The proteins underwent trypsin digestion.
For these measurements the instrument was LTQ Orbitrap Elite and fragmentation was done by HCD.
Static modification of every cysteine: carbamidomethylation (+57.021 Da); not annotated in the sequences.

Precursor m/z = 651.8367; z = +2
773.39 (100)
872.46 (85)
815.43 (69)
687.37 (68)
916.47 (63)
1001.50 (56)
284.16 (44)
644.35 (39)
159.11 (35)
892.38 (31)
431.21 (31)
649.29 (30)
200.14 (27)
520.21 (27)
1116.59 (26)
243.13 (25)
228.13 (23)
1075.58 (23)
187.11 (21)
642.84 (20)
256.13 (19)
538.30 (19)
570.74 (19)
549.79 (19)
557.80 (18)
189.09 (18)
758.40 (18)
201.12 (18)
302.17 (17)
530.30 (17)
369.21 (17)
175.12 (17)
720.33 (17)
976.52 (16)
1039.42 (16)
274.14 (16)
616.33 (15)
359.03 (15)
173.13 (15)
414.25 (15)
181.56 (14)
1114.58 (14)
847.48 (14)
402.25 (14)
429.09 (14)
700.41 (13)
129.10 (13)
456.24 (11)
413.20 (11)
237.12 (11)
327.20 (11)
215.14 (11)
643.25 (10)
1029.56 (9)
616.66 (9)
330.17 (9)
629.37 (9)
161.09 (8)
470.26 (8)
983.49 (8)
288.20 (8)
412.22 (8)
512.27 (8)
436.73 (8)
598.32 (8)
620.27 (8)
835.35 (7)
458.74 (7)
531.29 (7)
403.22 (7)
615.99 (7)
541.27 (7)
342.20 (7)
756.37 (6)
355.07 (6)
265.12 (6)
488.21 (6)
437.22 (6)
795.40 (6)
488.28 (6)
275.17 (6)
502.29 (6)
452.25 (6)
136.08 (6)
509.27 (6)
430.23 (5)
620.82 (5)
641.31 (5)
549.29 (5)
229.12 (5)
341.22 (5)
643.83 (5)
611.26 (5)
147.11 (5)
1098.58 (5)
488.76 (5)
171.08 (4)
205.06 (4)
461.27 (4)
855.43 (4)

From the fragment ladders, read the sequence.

Precursor (2+) at m/z 651.8367: neutral mass 1301.659 Da.

Take water plus a proton (19.018) as the start and read the y series from the C-terminus:
y1 175.12: +156.10 = R
y2 288.20: +113.08 = L/I
y3 402.25: +114.05 = N
y5 644.35: +242.10 = possibly N + Q (order not shown)
y6 773.39: +129.04 = E
y7 872.46: +99.07 = V
y8 1001.50: +129.04 = E
y9 1114.58: +113.08 = L/I
The gap from the last y ion to the whole peptide (MH+) is 188.09, which corresponds to possibly S + T (order not shown)

Take a proton (1.007) as the start and read the b series from the N-terminus:
b2 189.09: +188.08 = possibly S + T (order not shown)
b3 302.17: +113.08 = L/I
b4 431.21: +129.04 = E

What the steps support is [188.08 Da]LEVE[242.10 Da]NLR; they leave the rest open. L = Leu or Ile.

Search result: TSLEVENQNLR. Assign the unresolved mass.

Gap 188.08 -> TS (188.080)
Gap 242.10 -> NQ (242.102)
Its calculated mass is 1301.658 Da, and the precursor gives 1301.659.

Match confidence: high
Fragment matches: {"773.39": "y6", "872.46": "y7", "1001.50": "y8", "284.16": "b3-H2O", "644.35": "y5", "431.21": "b4", "557.80": "y9²⁺", "189.09": "b2", "302.17": "b3", "175.12": "y1", "1114.58": "y9", "402.25": "y3", "413.20": "b4-H2O", "330.17": "internal SLE", "161.09": "a2", "983.49": "y8-H2O", "288.20": "y2", "512.27": "b5-H2O", "436.73": "y7²⁺", "342.20": "internal LEV", "641.31": "b6-H2O", "549.29": "y9-NH3²⁺", "171.08": "b2-H2O", "855.43": "y7-NH3"}